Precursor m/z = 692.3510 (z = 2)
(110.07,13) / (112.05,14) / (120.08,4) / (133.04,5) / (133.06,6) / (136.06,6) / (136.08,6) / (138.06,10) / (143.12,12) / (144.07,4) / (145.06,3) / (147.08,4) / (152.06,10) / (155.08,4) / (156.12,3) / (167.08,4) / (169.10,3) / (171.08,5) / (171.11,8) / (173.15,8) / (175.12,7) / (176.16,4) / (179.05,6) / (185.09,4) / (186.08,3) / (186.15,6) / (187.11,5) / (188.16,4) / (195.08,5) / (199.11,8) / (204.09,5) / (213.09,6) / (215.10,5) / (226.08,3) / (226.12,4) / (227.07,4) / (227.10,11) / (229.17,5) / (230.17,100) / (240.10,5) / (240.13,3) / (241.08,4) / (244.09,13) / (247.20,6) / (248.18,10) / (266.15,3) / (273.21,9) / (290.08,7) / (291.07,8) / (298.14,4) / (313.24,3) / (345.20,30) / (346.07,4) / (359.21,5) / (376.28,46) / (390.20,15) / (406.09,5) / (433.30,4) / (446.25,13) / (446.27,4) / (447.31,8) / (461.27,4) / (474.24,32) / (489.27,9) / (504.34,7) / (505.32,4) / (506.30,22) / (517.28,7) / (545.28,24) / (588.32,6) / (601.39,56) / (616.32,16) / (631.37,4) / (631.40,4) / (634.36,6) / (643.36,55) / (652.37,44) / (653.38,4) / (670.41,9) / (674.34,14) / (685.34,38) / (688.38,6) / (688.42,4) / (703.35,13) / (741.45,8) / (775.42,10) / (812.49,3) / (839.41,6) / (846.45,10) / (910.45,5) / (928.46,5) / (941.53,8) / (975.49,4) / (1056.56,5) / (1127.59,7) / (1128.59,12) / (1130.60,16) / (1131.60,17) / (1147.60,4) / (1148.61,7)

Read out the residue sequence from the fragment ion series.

For the precursor at m/z 692.3510 in charge state 2+, the neutral mass is 1382.687 Da.

We read the y series from the C-terminus, starting from water plus a proton (19.018):
y1 376.28: +357.26 = K(+229.16)
y2 447.31: +71.03 = A
y3 504.34: +57.03 = G
y4 601.39: +97.05 = P
Last y -> MH+ (whole peptide): 782.30 = a gap, not read here

b ions, from the N-terminus, starting at a proton (1.007):
b1 345.20: +344.19 = D with the terminal +229.16
b2 474.24: +129.04 = E
b3 545.28: +71.04 = A
b4 616.32: +71.04 = A

b 616.32 plus y 601.39 differs from the neutral mass plus two protons by 166.99 = S(+79.97)

For the matched peptide, (tmt)-DEAAS(ph)PGAK(tmt), the calculated mass is 1382.685 Da.

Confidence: 0.99
Ion assignments:
mz,ion
230.17,tag ion
601.39,y4
643.36,prec-H3PO4^2+
376.28,y1
685.34,b5-H3PO4
474.24,b2
345.20,b1
545.28,b3
616.32,b4
446.25,a2
670.41,y5-H3PO4
741.45,y6-H3PO4
447.31,y2
941.53,y8-H3PO4
517.28,a3
504.34,y3
588.32,a4
226.12,internal PGA
812.49,y7-H3PO4